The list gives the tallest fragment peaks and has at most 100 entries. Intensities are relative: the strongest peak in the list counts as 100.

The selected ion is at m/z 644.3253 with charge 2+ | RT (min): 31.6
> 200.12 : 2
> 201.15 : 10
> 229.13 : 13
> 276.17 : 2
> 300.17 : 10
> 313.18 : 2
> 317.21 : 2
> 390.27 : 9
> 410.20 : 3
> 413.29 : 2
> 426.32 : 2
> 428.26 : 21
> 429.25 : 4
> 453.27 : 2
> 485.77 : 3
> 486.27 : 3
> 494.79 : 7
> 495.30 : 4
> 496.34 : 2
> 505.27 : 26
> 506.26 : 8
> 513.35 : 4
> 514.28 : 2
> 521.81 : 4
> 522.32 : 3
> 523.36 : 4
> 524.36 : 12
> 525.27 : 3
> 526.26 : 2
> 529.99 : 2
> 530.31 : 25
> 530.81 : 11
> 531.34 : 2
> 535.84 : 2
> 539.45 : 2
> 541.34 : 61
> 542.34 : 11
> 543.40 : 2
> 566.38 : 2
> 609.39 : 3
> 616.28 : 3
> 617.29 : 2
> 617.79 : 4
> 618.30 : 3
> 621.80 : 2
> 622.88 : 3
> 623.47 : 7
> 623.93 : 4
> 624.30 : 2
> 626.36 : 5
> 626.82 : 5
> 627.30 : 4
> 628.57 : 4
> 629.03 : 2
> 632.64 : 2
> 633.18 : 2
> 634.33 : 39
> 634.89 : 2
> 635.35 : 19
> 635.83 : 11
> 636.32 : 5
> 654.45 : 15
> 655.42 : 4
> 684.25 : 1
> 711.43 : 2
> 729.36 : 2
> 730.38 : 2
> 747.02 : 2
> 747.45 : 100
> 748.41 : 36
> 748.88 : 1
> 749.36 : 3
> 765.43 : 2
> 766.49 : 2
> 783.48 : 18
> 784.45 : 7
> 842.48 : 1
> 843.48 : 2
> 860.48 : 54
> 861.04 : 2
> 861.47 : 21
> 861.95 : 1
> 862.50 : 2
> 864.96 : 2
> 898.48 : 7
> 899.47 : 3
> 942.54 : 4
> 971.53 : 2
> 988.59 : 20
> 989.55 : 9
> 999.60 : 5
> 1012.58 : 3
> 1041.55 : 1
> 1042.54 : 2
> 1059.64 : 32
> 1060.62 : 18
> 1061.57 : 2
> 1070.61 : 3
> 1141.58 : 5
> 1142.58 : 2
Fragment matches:
201.15	a2
229.13	b2
276.17	y2
300.17	b3
390.27	y3
410.20	b4-H2O
428.26	b4
429.25	b4 isotope
494.79	y8 2+
505.27	y4
506.26	y4 isotope
513.35	a5
523.36	b5-H2O
524.36	b5-NH3
525.27	b5-NH3 isotope
530.31	y9 2+
541.34	b5
542.34	b5 isotope
616.28	y5-H2O
634.33	y5
654.45	b6
655.42	b6 isotope
729.36	y6-H2O
730.38	y6-NH3
747.45	y6
748.41	y6 isotope
766.49	b7-NH3
783.48	b7
784.45	b7 isotope
843.48	y7-NH3
860.48	y7
898.48	b8
899.47	b8 isotope
971.53	y8-NH3
988.59	y8
989.55	y8 isotope
1012.58	b9
1042.54	y9-NH3
1059.64	y9
1060.62	y9 isotope
1141.58	b10
1142.58	b10 isotope
Match: DIAQIIEDNEK, very high, 99%
PTMs: none
Calculated mass: 1286.6354 Da
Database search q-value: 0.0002
Source protein: Thiamine biosynthesis bifunctional protein ThiEC (thiE/thiC, Q8G7X1)
Position in protein: 65-75
Protein's organism: Bifidobacterium longum

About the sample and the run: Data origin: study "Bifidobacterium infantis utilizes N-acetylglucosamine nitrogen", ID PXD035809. Organisms in this study: Bifidobacterium longum subsp. infantis and Bifidobacterium longum subsp. infantis ATCC 15697 = JCM 1222 = DSM 20088. Experimental condition: strain: ATCC 15697 (UMA 272); material: cells; medium: modified MRS with L-cysteine 0.03% only; time: mid-exponential phase. Cleaved with trypsin. The peptides were measured on Orbitrap Fusion. Fragment tolerance: 0.5 m/z.